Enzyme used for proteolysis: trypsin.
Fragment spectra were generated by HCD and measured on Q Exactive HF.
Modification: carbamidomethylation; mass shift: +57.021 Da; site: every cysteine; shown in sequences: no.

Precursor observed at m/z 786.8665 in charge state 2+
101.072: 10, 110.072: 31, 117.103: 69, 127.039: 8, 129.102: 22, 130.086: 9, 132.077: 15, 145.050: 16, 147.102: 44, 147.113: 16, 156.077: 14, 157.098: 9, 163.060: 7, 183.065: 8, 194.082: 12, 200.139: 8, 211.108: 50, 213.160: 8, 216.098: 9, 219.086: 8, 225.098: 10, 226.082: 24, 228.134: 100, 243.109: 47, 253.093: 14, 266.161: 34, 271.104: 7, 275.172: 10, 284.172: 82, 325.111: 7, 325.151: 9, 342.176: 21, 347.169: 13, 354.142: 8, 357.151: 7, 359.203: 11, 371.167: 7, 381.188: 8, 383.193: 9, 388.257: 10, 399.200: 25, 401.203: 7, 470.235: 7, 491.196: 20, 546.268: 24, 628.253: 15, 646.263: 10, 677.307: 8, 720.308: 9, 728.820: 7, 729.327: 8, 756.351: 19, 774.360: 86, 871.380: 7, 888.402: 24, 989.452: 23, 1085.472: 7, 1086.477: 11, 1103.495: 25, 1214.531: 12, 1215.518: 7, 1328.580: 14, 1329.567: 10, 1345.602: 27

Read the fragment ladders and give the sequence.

Precursor m/z 786.8665 at 2+ works out to 1571.718 Da neutral mass.

The y ions, taken from the C-terminus, build up from water plus a proton (19.018):
y1 147.113: +128.095 = K
y2 284.172: +137.059 = H
y3 399.200: +115.028 = D
y4 546.268: +147.068 = F
y5 677.307: +131.039 = M
y6 774.360: +97.053 = P
y7 888.402: +114.042 = N
y8 989.452: +101.050 = T
y9 1103.495: +114.043 = N
y11 1345.602: +242.107 = possibly E + L/I, or N + Q
Mass difference, last y ion to MH+: 227.12 = possibly A + R, or L/I + N, or Q + V

Reading from the N-terminal end, the b series starts at a proton (1.007):
b2 228.134: +227.127 = possibly A + R, or L/I + N, or Q + V
b3 342.176: +114.042 = N
b4 470.235: +128.059 = Q

Combined: (227.127 Da)NQNTNPMFDHK. These steps give only the mass of each gap.

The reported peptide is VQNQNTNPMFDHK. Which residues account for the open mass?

The gap of 227.127 is VQ, calculated 227.127.
Total: 1571.715 Da calculated, 1571.718 Da from the precursor.

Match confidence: near certain, 99%
Peak labels: 101.072 is imm Q | 110.072 is imm H | 129.102 is y1-H2O | 130.086 is y1-NH3 | 147.113 is y1 | 200.139 is a2 | 211.108 is b2-NH3 | 216.098 is internal-NT | 225.098 is internal-DH-CO | 228.134 is b2 | 243.109 is internal-QN | 253.093 is internal-DH | 266.161 is y2-H2O | 284.172 is y2 | 325.151 is b3-NH3 | 342.176 is b3 | 357.151 is internal-NQN | 371.167 is internal-QNQ | 381.188 is y3-H2O | 399.200 is y3 | 470.235 is b4 | 491.196 is internal-PMFD | 546.268 is y4 | 628.253 is internal-PMFDH | 677.307 is y5 | 728.820 is y12-NH3^2 | 729.327 is y12-NH3^2+i | 756.351 is y6-H2O | 774.360 is y6 | 871.380 is y7-NH3 | 888.402 is y7 | 989.452 is y8 | 1086.477 is y9-NH3 | 1103.495 is y9 | 1214.531 is y10-NH3 | 1328.580 is y11-NH3 | 1345.602 is y11